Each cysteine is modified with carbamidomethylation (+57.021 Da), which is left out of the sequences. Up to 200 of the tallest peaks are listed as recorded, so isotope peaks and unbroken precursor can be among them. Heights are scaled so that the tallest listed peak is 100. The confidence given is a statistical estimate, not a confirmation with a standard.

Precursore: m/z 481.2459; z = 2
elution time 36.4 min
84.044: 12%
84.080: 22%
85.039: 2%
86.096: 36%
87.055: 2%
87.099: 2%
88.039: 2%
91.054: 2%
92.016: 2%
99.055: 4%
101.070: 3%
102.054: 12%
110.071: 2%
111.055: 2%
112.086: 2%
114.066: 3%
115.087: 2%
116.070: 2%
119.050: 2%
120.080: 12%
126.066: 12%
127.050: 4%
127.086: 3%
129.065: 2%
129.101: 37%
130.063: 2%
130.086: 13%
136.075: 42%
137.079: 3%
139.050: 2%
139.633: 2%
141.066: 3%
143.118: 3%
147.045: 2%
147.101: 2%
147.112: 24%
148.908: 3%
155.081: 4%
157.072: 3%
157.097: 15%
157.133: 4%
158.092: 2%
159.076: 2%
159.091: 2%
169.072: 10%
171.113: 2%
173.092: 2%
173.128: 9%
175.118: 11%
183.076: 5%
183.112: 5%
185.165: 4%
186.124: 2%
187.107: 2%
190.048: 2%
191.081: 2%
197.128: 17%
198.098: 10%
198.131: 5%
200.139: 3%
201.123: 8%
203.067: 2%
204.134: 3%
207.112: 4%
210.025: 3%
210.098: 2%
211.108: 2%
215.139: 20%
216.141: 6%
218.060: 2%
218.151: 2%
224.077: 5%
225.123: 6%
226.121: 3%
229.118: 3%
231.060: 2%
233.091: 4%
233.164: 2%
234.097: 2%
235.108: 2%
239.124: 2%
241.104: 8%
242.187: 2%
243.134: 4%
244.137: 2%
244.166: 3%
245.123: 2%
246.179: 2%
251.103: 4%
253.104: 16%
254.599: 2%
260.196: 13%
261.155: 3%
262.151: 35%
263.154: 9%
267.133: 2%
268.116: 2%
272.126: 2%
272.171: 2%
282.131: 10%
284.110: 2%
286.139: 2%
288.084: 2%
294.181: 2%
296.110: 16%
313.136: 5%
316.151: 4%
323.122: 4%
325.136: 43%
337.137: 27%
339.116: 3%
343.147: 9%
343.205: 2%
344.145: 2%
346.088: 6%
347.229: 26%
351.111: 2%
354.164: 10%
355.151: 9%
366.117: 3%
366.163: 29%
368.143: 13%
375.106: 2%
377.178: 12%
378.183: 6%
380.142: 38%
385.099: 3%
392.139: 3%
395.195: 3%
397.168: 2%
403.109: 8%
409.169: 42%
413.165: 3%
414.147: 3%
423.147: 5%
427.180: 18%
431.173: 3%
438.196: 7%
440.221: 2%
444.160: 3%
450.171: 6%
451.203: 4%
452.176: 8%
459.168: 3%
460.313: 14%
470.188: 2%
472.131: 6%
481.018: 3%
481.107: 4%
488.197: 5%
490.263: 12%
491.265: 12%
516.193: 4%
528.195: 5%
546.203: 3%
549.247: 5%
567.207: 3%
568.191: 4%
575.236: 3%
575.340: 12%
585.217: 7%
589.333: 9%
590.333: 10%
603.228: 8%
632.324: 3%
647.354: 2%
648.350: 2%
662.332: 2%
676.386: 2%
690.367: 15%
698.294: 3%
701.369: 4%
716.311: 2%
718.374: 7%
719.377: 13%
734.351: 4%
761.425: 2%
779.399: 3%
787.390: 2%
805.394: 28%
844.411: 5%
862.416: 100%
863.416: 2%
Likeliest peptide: VGDDDLSLK 0.99
Formula: C40H68N10O17
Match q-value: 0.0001
Protein's organism: Pisum sativum
Annotation:
mz,ion
147.11,y1
260.20,y2
347.23,y3
460.31,y4
575.34,y5
690.37,y6
805.39,y7
862.42,y8
157.10,b2
272.13,b3
130.09,y1-NH3
242.19,y2-H2O
787.39,y7-H2O
844.41,y8-H2O
129.10,a2
288.08,internal GDD
316.15,internal DLS
344.15,internal DDL
346.09,internal DDD
403.11,internal GDDD
84.08,immonium K-NH3
86.10,immonium L/I
88.04,immonium D
87.10,immonium L/I isotope
863.42,y8 isotope

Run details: The specimen is from Lathyrus oleraceus. Sample details: material: chloroplast membrane fraction; extract: sucrose gradient membrane fraction, in-gel tryptic digest. Digest: trypsin. Instrument = Orbitrap Eclipse.